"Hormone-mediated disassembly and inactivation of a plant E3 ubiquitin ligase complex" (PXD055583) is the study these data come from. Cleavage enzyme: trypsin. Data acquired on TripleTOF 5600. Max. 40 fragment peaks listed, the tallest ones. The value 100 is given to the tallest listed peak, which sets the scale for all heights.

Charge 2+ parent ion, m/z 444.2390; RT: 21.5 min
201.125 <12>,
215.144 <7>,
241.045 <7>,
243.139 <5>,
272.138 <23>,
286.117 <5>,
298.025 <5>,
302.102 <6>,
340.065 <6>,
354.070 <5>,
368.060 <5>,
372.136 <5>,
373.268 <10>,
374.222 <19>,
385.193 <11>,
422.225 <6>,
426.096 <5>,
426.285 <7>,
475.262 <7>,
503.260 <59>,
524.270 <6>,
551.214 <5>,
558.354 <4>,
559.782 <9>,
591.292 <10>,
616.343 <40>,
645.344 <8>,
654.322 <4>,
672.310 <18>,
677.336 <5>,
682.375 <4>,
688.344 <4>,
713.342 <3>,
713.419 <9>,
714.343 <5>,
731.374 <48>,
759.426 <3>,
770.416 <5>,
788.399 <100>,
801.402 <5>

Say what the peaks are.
[(374.222, "y(3)"), (503.260, "y(4)"), (616.343, "y(5)"), (731.374, "y(6)"), (788.399, "y(7)"), (713.342, "b(7)"), (714.343, "y(6)-NH3")]

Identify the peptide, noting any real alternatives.
#1 VGDIEAQR, 99%

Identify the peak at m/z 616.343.
The ion at m/z 616.343 is y(5), corresponding to the last 5 residues (IEAQR), charge 1+.

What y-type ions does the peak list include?
y3, y4, y5, y6 and y7.

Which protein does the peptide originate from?
Probable serine/threonine-protein kinase WNK4 (WNK4, Q9LVL5), residues 246 to 253 (not unique: other genes encoding it, 2).

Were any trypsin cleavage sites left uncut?
No missed cleavages.